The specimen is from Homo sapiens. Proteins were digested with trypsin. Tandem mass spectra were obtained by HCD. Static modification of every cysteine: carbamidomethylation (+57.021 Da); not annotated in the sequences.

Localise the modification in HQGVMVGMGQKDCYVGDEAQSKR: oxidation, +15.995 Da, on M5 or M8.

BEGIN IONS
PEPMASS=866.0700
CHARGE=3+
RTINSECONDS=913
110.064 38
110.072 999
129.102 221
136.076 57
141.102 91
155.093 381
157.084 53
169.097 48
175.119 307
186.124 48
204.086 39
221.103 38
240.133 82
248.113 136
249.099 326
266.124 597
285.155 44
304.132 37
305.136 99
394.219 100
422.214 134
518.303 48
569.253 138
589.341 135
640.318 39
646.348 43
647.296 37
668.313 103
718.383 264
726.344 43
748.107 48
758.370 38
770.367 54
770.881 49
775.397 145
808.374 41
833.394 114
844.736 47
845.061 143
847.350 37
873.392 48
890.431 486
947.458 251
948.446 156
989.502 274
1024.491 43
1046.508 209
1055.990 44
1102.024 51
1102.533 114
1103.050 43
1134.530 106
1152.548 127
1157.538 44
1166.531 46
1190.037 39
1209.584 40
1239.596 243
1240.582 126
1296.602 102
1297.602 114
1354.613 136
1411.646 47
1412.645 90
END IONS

M5, not M8, is consistent with b5 at 569.253 and b6 at 668.313. The modification is assigned to M5: HQGVM(ox)VGMGQKDCYVGDEAQSKR.

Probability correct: 0.90
Peak assignments: 110.072 = imm H; 136.076 = imm Y; 175.119 = y1; 248.113 = b2-18; 249.099 = b2-17; 266.124 = b2; 285.155 = QGV internal; 304.132 = GVM(ox) internal; 305.136 = b3-18; 394.219 = a4; 422.214 = b4; 518.303 = y4; 569.253 = b5; 589.341 = y5; 668.313 = b6; 718.383 = y6; 833.394 = y14-18^2; 890.431 = y8; 989.502 = y9